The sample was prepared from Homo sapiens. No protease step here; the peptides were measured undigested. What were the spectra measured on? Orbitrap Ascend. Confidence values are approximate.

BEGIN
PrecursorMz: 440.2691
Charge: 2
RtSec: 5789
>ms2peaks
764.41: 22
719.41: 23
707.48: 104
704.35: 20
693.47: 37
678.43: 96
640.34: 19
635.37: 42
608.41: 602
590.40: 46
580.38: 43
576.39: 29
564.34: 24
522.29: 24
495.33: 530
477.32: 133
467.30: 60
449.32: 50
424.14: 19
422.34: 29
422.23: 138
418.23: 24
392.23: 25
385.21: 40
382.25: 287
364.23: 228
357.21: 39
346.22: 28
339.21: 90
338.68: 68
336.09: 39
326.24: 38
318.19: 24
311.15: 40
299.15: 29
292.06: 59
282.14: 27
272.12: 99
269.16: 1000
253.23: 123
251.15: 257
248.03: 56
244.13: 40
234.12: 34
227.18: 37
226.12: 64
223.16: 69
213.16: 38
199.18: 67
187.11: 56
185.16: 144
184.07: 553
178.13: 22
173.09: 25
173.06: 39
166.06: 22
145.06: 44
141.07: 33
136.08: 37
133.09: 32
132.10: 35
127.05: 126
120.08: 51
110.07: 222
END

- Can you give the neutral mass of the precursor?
  878.524 Da; that is (m/z − 1.00728) times 2.

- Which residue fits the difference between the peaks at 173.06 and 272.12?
  The observed gap, 99.06, agrees with the residue mass of valine (V), 99.07.

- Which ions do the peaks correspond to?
  y1: 132.10
y2: 269.16
y3: 382.25
y4: 495.33
y5: 608.41
y6: 707.48
b2: 173.06
b3: 272.12
b4: 385.21
y2-H2O: 251.15
y3-H2O: 364.23
y4-H2O: 477.32
a2: 145.06
a3: 244.13
a4: 357.21
internal VI-CO: 185.16
internal IL-CO: 199.18
internal VI: 213.16
internal IL: 227.18
internal VIL: 326.24
imm. H: 110.07

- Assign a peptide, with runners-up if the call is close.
  GDVILIHL (99%)

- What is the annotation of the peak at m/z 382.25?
  Assignment for m/z 382.25: y3, i.e. the last 3 residues (IHL), charge 1+.

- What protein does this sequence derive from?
  Hephaestin (HEPH, Q9BQS7), residues 108 to 115.